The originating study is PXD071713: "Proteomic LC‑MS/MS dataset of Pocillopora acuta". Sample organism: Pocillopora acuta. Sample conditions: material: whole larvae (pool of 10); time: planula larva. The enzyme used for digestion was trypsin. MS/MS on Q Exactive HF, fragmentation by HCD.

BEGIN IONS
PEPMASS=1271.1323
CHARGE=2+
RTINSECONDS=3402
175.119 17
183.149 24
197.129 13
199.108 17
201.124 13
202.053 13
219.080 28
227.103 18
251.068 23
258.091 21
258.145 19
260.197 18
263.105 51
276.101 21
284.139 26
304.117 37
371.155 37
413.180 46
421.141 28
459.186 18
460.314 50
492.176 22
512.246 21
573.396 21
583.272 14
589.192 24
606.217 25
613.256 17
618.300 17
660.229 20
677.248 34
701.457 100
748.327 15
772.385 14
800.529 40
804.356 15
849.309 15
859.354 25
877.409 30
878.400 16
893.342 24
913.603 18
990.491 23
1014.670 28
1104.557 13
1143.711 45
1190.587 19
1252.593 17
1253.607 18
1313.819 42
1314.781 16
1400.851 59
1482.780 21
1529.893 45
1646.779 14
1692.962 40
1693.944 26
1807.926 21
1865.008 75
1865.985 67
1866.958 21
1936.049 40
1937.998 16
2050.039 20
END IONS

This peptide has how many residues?
The peptide has 25 residues.

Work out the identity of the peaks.
- y2, 260.20
- y4, 460.31
- y5, 573.40
- y7, 701.46
- y8, 800.53
- y9, 913.60
- y10, 1014.67
- y11, 1143.71
- y13, 1313.82
- y14, 1400.85
- y15, 1529.89
- y16, 1692.96
- y18, 1865.01
- y19, 1936.05
- y20, 2050.04
- b2, 219.08
- b4, 421.14
- b5, 492.18
- b6, 606.22
- b7, 677.25
- b9, 849.31
- b6-NH3, 589.19
- b7-NH3, 660.23
- internal-IS, 201.12
- internal-SGI, 258.15

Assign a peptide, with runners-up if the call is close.
AM(ox)SDANAGDYESGIETLVGAISLIK
ID confidence: 0.90
Alternative assignments: none

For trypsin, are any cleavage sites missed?
No, none.

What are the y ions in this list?
y2, y4, y5, y7, y8, y9, y10, y11, y13, y14, y15, y16, y18, y19 and y20.

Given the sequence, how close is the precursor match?
The theoretical value, m/z 1271.1231, yields a relative error of +7.3 ppm.

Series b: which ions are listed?
b2, b4, b5, b6, b7 and b9.